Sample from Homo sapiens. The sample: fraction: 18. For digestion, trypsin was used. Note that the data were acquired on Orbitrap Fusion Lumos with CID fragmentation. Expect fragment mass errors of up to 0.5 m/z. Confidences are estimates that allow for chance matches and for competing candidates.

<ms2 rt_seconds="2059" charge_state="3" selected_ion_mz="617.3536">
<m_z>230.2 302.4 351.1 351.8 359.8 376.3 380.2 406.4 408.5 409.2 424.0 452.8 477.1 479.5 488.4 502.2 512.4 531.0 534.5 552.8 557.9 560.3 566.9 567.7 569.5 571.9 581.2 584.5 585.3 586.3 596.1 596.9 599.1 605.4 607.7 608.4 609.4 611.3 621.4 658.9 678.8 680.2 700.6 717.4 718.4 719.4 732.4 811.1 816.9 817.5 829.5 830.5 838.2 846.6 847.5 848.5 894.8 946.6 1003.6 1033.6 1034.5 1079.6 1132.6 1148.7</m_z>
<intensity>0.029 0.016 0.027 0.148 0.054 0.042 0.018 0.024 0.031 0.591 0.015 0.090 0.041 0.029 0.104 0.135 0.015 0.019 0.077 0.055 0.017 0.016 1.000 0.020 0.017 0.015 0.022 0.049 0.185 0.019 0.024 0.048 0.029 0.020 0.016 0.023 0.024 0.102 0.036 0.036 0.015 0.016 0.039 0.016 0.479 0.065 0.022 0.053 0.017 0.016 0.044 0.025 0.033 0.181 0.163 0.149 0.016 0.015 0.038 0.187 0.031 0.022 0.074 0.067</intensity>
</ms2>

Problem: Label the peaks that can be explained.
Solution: 376.3 is y1, 534.5 is y3, 621.4 is y4, 718.4 is y5, 359.8 is y5 2+, 1033.6 is y8, 1148.7 is y9, 351.8 is b2 2+, 817.5 is b3, 409.2 is b3 2+, 452.8 is b4 2+, 1003.6 is b5, 502.2 is b5 2+, 1132.6 is b6, 566.9 is b6 2+, 658.9 is b8 2+, 611.3 is precursor-H2O 3+, 719.4 is y5 isotope, 1034.5 is y8 isotope

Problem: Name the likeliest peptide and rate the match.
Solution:
* [TMT6plex]-K[TMT6plex]DDSVEPSGTK[TMT6plex] | secure, 99%

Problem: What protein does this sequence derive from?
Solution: E3 ubiquitin-protein ligase HERC2 (HERC2, O95714), residues 62 to 72.